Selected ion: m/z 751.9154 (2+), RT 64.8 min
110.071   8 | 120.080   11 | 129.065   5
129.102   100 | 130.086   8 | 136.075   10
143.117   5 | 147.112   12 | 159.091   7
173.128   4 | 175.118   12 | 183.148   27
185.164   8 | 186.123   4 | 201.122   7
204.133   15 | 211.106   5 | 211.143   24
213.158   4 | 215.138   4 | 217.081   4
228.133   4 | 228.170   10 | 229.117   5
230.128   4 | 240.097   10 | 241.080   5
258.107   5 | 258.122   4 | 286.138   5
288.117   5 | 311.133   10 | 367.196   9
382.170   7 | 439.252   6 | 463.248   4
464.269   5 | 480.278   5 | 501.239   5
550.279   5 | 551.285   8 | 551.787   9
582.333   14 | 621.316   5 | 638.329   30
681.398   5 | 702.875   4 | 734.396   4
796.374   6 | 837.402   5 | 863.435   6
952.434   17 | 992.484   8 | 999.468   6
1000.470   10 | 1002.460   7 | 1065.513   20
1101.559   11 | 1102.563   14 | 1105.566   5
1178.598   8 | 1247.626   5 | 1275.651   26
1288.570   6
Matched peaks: 147.112 (y1), 204.133 (y2), 367.196 (y3), 480.278 (y4), 837.402 (y7), 952.434 (y8), 1065.513 (y9), 1178.598 (y10), 1275.651 (y11), 638.329 (y11 2+), 228.170 (b2), 129.102 (y1-H2O), 130.086 (y1-NH3), 186.123 (y2-H2O), 463.248 (y4-NH3), 211.143 (b2-NH3), 439.252 (int. PLLD), 136.075 (imm Y)
Possible sequences: {"VKPLLDQNDLYGK": 0.99}
Modifications: none | Elemental formula: C68H111N17O21 | Monoisotopic mass: 1501.8140 Da | Intensity explained: 49% | Bonds covered: 9 of 12 | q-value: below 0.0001 | From protein: Splicing factor 3a, subunit 3 (SF3A3, A0A671W3R5) | Protein positions: 200-212 | Species: Sparus aurata | Neutral mass: 1501.816 Da
Likely interfering peptide: EQAALEELASSQTK [z=2] - 258.107 (b2), 550.279 (y5), 621.316 (y6), 734.396 (y7), 992.484 (y9), 1105.566 (y10)

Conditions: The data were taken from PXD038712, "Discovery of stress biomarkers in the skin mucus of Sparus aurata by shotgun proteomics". The sample derives from Sparus aurata. The sample: material: skin mucus; treatment: hypoxia. enzyme=trypsin. Acquired on Q Exactive.